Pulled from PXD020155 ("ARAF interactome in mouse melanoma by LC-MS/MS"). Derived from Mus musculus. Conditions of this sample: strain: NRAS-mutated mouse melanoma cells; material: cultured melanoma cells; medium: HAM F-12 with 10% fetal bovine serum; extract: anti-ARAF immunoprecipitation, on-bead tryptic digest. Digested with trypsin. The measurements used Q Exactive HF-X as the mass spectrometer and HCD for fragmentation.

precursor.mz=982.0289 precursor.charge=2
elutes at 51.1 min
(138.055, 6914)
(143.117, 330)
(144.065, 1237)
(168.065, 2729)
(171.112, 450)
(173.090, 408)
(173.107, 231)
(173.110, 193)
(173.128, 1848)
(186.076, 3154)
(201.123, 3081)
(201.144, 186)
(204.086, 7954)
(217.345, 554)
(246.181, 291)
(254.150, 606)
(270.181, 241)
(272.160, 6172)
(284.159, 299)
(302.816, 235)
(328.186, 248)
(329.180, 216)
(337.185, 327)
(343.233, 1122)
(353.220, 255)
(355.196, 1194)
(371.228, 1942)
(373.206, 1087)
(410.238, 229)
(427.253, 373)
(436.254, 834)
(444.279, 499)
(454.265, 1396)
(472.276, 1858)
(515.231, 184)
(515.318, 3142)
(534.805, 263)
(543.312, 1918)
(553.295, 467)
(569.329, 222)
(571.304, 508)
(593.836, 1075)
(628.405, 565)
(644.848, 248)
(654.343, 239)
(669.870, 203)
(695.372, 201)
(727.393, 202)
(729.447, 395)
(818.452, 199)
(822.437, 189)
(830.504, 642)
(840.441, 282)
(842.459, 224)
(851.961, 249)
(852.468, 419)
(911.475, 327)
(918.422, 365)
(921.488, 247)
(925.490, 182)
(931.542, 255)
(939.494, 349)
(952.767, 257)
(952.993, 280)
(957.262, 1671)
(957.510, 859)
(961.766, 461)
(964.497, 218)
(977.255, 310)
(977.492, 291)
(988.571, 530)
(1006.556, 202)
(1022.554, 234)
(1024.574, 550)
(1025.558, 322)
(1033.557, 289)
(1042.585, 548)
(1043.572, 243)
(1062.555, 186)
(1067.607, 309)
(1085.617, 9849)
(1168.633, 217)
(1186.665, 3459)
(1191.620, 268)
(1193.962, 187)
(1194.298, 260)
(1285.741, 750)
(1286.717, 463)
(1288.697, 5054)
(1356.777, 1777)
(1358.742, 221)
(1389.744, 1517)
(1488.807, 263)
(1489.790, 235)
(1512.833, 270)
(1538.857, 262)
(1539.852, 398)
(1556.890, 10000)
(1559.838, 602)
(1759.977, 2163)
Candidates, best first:
1. TVAVTPGTTTLPATVK plus O-linked sugar of composition HexNAc2 (+406.159 Da), site not determined, 0.90
Peak labels:
246.181,y2 +VK
515.318,y5 +PAT
628.405,y6 +L
729.447,y7 +T
830.504,y8 +T
931.542,y9 +T
988.571,y10 +G
1085.617,y11 +P
543.312,y11^2
1186.665,y12 +T
593.836,y12^2
1285.741,y13 +V
1356.777,y14 +A
201.123,b2 +TV
272.160,b3 +A
371.228,b4 +V
472.276,b5 +T
569.329,b6 +P
727.393,b8 +GT
1042.585,b11 +TTL
1067.607,y11-H2O
534.805,y11-NH3^2
254.150,b3-H2O
353.220,b4-H2O
454.265,b5-H2O
911.475,b10-H2O
1024.574,b11-H2O
173.128,a2
343.233,a4
444.279,a5
138.055,HexNAc fragment oxonium
144.065,HexNAc fragment oxonium
168.065,HexNAc-2H2O oxonium
186.076,HexNAc-H2O oxonium
204.086,HexNAc oxonium
1556.890,Y0
1759.977,Y1
143.117,internal VA-CO
171.112,internal VA
173.090,internal AT
270.181,internal VAV
355.196,internal VTPG
571.304,internal PGTTTL